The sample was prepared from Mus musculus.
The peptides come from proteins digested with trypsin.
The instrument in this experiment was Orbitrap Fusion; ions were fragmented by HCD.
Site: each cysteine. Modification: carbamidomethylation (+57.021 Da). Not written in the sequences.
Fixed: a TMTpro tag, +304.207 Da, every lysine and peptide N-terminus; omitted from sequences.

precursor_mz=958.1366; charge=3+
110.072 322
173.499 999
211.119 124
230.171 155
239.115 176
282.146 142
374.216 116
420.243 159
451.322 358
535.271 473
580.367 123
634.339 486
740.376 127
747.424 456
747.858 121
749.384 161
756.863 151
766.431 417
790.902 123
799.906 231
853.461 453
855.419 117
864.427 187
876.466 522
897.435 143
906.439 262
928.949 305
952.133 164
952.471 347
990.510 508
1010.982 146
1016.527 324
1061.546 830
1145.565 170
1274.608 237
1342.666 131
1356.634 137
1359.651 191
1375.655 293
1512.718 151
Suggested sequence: DDVIENAPTTHTEEYSGEEK
Match probability: 0.99
Modified residues: only the fixed ones; Formula: C110[13C]14H192N26[15N]4O47; Mass error: -1.0 ppm; Intensity explained: 82%; Cleavages seen: 16 of 19; Organism: Mus musculus; Neutral mass: 2871.388 Da; Residues the ladder does not order: P8-T10, G17-E18
Ion assignments: H immonium (110.072), TH-CO internal (211.119), TH internal (239.115), b1 (420.243), y1 (451.322), b2 (535.271), y2 (580.367), b3 (634.339), b11-H2O²⁺ (740.376), b4 (747.424), y10-H2O²⁺ (747.858), b11²⁺ (749.384), y10²⁺ (756.863), y4 (766.431), b12-H2O²⁺ (790.902), b12²⁺ (799.906), y5 (853.461), b13-H2O²⁺ (855.419), b13²⁺ (864.427), b5 (876.466), y13-H2O²⁺ (897.435), y13²⁺ (906.439), b14²⁺ (928.949), prec-H2O³⁺ (952.133), prec-NH3³⁺ (952.471), b6 (990.510), y6 (1016.527), b7 (1061.546), y7 (1145.565), y8 (1274.608), y9 (1375.655), y10 (1512.718)